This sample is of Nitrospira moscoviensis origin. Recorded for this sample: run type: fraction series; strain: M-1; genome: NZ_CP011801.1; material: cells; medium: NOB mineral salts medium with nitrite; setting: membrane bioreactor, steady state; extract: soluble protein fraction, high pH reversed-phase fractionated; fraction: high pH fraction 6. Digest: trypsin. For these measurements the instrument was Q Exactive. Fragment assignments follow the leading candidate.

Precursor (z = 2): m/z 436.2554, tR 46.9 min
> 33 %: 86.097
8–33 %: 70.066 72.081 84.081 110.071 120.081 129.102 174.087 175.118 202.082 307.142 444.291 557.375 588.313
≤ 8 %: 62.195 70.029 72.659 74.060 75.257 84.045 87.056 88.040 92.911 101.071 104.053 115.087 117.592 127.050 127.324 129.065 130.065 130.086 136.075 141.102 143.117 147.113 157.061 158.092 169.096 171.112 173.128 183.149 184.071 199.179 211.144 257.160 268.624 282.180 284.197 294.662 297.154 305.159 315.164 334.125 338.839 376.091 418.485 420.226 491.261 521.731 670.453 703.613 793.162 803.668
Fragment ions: y1 = 147.11, y2 = 307.14, y3 = 420.23, y4 = 491.26, y5 = 588.31, y5 2+ = 294.66, b2 = 171.11, b3 = 284.20, y1-H2O = 129.10, y1-NH3 = 130.09, a2 = 143.12, internal-PA-CO = 141.10, internal-PA = 169.10, internal-LP-CO = 183.15, internal-LP = 211.14, internal-LPA = 282.18, Imm-P = 70.07, Imm-K-NH3 = 84.08, Imm-L/I = 86.10
Candidate peptides: {"LGLPALC[Carbamidomethyl]K": "99%"}
Error: -4.0 ppm; Bonds covered: 6 of 7; Protein match: N5-carboxyaminoimidazole ribonucleotide synthase (purK, A0A0K2GJ53); Protein positions: 131-138; Neutral mass: 870.496 Da